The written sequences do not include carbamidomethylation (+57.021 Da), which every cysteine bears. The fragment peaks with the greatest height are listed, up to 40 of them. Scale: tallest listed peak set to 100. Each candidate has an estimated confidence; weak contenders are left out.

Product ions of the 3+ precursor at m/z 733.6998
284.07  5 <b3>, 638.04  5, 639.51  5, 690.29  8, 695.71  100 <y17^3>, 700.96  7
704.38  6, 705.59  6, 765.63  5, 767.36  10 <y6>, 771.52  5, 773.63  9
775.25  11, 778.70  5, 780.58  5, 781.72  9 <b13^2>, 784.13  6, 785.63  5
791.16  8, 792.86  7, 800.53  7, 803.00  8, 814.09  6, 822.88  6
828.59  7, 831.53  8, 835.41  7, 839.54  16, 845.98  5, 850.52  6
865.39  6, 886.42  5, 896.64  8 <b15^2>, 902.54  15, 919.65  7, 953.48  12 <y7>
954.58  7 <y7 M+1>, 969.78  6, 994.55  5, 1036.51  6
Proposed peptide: DPAIFRKLAAYWEDDFNK [high]
Modifications: none
Elemental formula: C103H147N25O29
Theoretical neutral mass: 2198.0797 Da
Explained intensity: 39%
Bonds covered: 6 of 17
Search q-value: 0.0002
From protein: Probable cysteine--tRNA ligase (SPAC29E6.06c, Q09860)
Protein positions: 214-231
Organism: Schizosaccharomyces pombe
Order taken from the database: P2-A3, I4-Y11, F16-K18

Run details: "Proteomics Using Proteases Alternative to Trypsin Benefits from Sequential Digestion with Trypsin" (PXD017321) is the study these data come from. Organism of origin: Schizosaccharomyces pombe OY26. Conditions of this sample: strain: oy26; material: whole cell lysate; extract: in-gel digest with AspN. The digesting enzyme was Asp-N. Peptides were fragmented with CID and the spectra were recorded on LTQ Orbitrap Elite. Expect fragment mass errors of up to 0.5 m/z.